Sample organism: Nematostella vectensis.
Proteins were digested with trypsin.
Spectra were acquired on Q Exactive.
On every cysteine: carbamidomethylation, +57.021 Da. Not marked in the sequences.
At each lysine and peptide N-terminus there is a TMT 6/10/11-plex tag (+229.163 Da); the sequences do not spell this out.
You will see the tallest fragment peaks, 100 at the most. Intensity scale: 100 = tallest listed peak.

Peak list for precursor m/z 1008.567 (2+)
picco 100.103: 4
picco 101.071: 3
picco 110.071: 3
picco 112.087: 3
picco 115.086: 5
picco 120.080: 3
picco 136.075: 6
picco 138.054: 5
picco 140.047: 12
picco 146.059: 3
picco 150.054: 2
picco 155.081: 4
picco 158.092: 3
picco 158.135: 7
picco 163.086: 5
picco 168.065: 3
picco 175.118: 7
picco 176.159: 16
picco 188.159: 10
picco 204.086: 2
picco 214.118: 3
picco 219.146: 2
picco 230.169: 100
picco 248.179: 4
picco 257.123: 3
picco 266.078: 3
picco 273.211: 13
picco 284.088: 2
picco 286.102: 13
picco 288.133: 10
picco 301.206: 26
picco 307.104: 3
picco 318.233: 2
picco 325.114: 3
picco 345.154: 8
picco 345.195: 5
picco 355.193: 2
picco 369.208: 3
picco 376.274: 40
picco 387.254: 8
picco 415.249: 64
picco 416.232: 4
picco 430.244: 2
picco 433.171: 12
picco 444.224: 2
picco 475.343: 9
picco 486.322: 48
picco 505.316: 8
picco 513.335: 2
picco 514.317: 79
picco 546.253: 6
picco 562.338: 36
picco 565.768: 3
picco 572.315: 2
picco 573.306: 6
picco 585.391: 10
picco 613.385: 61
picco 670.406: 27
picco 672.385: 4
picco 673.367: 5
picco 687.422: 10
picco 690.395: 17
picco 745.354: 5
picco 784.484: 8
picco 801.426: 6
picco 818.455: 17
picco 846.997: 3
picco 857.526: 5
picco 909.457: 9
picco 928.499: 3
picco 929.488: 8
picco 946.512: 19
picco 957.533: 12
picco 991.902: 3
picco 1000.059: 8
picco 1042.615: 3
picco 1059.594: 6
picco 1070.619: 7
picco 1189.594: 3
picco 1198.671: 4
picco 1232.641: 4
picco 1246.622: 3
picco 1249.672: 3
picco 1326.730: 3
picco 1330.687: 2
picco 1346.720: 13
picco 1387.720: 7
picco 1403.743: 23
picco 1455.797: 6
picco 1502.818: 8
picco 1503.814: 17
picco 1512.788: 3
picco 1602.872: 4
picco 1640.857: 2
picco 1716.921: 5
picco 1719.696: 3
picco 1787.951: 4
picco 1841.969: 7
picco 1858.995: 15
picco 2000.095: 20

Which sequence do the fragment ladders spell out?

The precursor's neutral mass is 2015.119 Da, given m/z 1008.567 and charge 2+.

y ions read from the C-terminal end; the starting point is water plus a proton (19.018):
y1 376.274: +357.256 = K(+229.16)
y2 505.316: +129.042 = E
y3 562.338: +57.022 = G
y4 690.395: +128.057 = Q
y5 818.455: +128.060 = Q
y6 946.512: +128.057 = Q
y7 1059.594: +113.082 = L/I
y8 1249.672: +190.078 = W(+3.99)
y9 1346.720: +97.048 = P
y10 1403.743: +57.023 = G
y11 1502.818: +99.075 = V
What is left from the last y ion to MH+: 513.31 = possibly F + H, or Q + R, after taking off the terminal +229.16

The b ions, taken from the N-terminus, build up from a proton (1.007):
b1 301.206: +300.199 = A with the terminal +229.16
b2 415.249: +114.043 = N
b3 514.317: +99.068 = V
b4 613.385: +99.068 = V
b5 670.406: +57.021 = G
b7 957.533: +287.127 = possibly M + R, or T + W
b8 1070.619: +113.086 = L/I
b9 1198.671: +128.052 = Q
b10 1326.730: +128.059 = Q
b? 1640.857: +314.127 = possibly Q + W
From the final b ion to the full peptide (MH+, water subtracted): 357.26 = K(+229.16)

The peptide comes out as ANVVGPW[Trp->Kynurenin]IQQQGEK, calculated mass 2015.121 Da. The steps do not tell L from I, so the letters chosen there are not shown by the ladders.

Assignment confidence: fairly confident, 90%
Fragment matches:
101.071	Imm-Q
155.081	int GP
214.118	int NV
230.169	intact tag
257.123	int QQ
273.211	a1
288.133	int PW[Trp->Kynurenin]
301.206	b1
345.154	int GPW[Trp->Kynurenin]
376.274	y1
387.254	a2
415.249	b2
444.224	int VGPW[Trp->Kynurenin]
486.322	a3
505.316	y2
514.317	b3
562.338	y3
585.391	a4
613.385	b4
670.406	b5
672.385	y4-H2O
673.367	y4-NH3
690.395	y4
801.426	y5-NH3
818.455	y5
928.499	y6-H2O
929.488	y6-NH3
946.512	y6
957.533	b7
1000.059	precursor-NH3++
1042.615	a8
1059.594	y7
1070.619	b8
1198.671	b9
1232.641	y8-NH3
1249.672	y8
1326.730	b10
1346.720	y9
1403.743	y10
1502.818	y11
1640.857	b13